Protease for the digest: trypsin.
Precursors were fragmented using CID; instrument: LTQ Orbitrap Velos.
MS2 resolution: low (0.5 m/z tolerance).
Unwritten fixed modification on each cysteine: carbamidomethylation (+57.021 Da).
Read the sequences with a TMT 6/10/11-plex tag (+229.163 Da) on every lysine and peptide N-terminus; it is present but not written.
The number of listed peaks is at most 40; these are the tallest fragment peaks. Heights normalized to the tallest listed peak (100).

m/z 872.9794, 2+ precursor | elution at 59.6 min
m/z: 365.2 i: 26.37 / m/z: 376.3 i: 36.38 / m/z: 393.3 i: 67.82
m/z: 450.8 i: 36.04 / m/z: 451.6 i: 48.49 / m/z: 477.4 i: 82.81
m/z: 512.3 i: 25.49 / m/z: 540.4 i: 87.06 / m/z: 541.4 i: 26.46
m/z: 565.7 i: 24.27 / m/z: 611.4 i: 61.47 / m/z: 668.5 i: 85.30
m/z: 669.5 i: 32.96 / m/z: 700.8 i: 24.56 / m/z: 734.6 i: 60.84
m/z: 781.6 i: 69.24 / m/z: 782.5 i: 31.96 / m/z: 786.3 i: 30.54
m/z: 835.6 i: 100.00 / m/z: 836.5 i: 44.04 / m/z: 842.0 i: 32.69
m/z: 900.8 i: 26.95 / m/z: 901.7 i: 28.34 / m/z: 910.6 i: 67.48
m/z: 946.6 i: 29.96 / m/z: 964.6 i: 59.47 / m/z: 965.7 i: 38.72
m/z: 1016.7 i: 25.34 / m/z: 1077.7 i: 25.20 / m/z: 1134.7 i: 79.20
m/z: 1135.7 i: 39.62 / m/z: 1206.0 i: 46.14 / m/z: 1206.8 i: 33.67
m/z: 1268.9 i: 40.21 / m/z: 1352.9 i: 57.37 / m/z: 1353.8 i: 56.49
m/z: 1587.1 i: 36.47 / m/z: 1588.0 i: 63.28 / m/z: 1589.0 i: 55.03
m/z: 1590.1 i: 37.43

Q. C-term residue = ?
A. Lysine, symbol K.

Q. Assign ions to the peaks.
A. 365.2 a1; 376.3 y1; 393.3 b1; 477.4 y2; 512.3 a2; 540.4 b2; 541.4 b2 13C; 611.4 b3; 668.5 b4; 669.5 b4 13C; 734.6 y5; 781.6 b5; 782.5 b5 13C; 835.6 y6; 836.5 y6 13C; 910.6 b6; 946.6 y7-H2O; 964.6 y7; 965.7 y7 13C; 1077.7 y8; 1134.7 y9; 1135.7 y9 13C; 1352.9 y11; 1353.8 y11 13C

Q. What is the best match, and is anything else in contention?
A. YFAGLETGAETK (prob. 99%)

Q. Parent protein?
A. ATP phosphoribosyltransferase (PCAL00307_LOCUS11860, A0A7S3ZWN9), residues 169 to 180.

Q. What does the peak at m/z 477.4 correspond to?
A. m/z 477.4 is y2: the last 2 residues (TK), charge 1+.

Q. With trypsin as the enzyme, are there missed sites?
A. Count: 0.

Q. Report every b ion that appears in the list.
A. b1, b2, b3, b4, b5 and b6.